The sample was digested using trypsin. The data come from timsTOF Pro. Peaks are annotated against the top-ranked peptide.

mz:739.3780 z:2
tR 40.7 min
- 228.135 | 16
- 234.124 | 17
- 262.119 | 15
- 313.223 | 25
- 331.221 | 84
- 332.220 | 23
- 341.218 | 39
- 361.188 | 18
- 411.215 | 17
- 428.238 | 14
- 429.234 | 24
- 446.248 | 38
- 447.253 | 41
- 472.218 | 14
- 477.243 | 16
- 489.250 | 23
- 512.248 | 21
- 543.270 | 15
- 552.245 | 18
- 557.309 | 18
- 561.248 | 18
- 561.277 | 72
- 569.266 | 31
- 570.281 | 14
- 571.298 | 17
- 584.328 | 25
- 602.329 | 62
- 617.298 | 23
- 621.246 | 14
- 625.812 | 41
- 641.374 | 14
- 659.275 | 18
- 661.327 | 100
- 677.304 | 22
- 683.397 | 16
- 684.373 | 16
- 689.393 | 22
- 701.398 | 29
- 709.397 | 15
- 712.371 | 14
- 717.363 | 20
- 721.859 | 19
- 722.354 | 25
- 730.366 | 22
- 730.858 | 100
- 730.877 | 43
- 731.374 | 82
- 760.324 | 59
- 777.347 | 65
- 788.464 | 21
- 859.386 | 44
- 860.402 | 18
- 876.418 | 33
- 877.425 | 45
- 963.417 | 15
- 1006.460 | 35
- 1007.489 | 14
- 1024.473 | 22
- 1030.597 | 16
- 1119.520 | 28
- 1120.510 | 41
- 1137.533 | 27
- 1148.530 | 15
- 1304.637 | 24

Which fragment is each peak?
- 228.14: b3
- 234.12: internal NF-CO
- 262.12: internal NF
- 313.22: a4
- 331.22: y2
- 341.22: b4
- 361.19: internal NFV
- 428.24: y3-H2O
- 446.25: y3
- 512.25: y8^2
- 543.27: y4-H2O
- 561.28: y4
- 569.27: y9^2
- 602.33: b6
- 617.30: y10-NH3^2
- 625.81: y10^2
- 659.28: y5-NH3
- 661.33: y11^2
- 684.37: b7-NH3
- 701.40: b7
- 730.37: prec-H2O^2
- 730.86: prec-NH3^2
- 760.32: y6-NH3
- 777.35: y6
- 859.39: y7-NH3
- 876.42: y7
- 1006.46: y8-NH3
- 1119.52: y9-H2O
- 1120.51: y9-NH3
- 1137.53: y9
- 1304.64: y11-NH3

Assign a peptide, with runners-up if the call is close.
GVAINFVTDDDRR
Confidence in the match: 99%
Alternatives: none